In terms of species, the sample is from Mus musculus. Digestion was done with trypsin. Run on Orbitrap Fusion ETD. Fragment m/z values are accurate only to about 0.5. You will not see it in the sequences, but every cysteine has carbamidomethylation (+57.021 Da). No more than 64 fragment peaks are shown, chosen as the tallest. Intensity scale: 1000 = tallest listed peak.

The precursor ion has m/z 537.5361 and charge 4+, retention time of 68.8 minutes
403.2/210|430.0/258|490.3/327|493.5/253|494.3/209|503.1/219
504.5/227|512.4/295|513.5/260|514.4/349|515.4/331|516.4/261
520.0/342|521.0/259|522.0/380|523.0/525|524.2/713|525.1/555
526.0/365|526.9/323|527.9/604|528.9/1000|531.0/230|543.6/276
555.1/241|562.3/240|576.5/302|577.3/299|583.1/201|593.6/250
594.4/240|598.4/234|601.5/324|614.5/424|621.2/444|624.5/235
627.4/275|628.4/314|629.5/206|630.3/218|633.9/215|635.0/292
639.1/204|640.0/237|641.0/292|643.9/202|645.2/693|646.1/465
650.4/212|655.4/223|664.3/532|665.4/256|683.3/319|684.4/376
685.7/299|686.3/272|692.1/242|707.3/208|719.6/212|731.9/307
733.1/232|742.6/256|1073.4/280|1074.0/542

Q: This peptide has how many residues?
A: 20 residues.

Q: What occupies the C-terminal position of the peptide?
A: That is arginine (R).

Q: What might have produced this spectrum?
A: KVETATVENIGDLLSSSIDR
How sure: very high, 99%

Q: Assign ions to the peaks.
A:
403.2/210 y3|430.0/258 b8^2|490.3/327 y4|493.5/253 unassigned|494.3/209 unassigned|503.1/219 unassigned
504.5/227 unassigned|512.4/295 unassigned|513.5/260 unassigned|514.4/349 unassigned|515.4/331 unassigned|516.4/261 unassigned
520.0/342 unassigned|521.0/259 unassigned|522.0/380 unassigned|523.0/525 unassigned|524.2/713 unassigned|525.1/555 unassigned
526.0/365 unassigned|526.9/323 unassigned|527.9/604 unassigned|528.9/1000 unassigned|531.0/230 unassigned|543.6/276 b10^2
555.1/241 unassigned|562.3/240 unassigned|576.5/302 unassigned|577.3/299 unassigned|583.1/201 unassigned|593.6/250 unassigned
594.4/240 unassigned|598.4/234 unassigned|601.5/324 unassigned|614.5/424 unassigned|621.2/444 unassigned|624.5/235 unassigned
627.4/275 unassigned|628.4/314 unassigned|629.5/206 unassigned|630.3/218 b6|633.9/215 unassigned|635.0/292 unassigned
639.1/204 unassigned|640.0/237 unassigned|641.0/292 unassigned|643.9/202 unassigned|645.2/693 y12^2|646.1/465 unassigned
650.4/212 unassigned|655.4/223 unassigned|664.3/532 y6|665.4/256 y6 M+1|683.3/319 unassigned|684.4/376 unassigned
685.7/299 unassigned|686.3/272 unassigned|692.1/242 unassigned|707.3/208 unassigned|719.6/212 unassigned|731.9/307 unassigned
733.1/232 unassigned|742.6/256 b14^2|1073.4/280 unassigned|1074.0/542 unassigned

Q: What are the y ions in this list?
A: y3, y4, y6 and y12.

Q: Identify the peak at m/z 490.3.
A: m/z 490.3: y4, the last 4 residues (SIDR), charge 1+.

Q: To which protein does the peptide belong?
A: Isoform 2 of Inhibitor of nuclear factor kappa-B kinase-interacting protein (Ikbip, Q9DBZ1-2), residues 202 to 221.

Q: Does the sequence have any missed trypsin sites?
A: Cleavage did not occur after K1; the total is 1.